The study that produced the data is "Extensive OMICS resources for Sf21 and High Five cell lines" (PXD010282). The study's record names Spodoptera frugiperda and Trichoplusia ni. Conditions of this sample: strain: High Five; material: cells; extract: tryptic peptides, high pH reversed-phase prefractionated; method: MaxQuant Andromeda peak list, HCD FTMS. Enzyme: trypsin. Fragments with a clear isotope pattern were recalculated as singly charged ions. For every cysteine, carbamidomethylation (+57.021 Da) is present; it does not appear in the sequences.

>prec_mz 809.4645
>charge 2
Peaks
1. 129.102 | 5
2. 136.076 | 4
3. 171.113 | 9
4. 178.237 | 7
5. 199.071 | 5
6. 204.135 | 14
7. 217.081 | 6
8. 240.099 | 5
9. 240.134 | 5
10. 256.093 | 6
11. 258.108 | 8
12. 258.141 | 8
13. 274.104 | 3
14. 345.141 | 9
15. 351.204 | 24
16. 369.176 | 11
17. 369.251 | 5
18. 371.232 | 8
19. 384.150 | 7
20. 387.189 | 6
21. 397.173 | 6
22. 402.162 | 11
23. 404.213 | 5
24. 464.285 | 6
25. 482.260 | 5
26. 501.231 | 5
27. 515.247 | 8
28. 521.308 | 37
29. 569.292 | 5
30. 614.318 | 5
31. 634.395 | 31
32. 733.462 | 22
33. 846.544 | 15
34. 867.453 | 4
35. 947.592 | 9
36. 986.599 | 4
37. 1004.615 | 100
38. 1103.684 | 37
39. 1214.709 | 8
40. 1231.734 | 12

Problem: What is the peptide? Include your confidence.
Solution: IGSEQVGTIVIGLFGK
Probability correct: 99%

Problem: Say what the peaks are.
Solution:
y2	204.135
y3	351.204
y4	464.285
y5	521.308
y6	634.395
y7	733.462
y8	846.544
y9	947.592
y10	1004.615
y11	1103.684
y12	1231.734
b2	171.113
b3	258.141
b4	387.189
b5	515.247
b6	614.318
y1-H2O	129.102
y10-H2O	986.599
y12-NH3	1214.709
b3-H2O	240.134
b4-H2O	369.176
b9-H2O	867.453
int(SE-H2O)	199.071
int(SE)	217.081
int(EQ-H2O)	240.099
int(GSE-H2O)	256.093
int(EQ)	258.108
int(GSE)	274.104
int(SEQ)	345.141
int(VGTI)	371.232
int(GSEQ)	402.162

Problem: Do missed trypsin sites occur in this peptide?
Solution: None were missed.

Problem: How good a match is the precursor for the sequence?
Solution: The theoretical value, m/z 809.4642, yields a relative error of +0.4 ppm.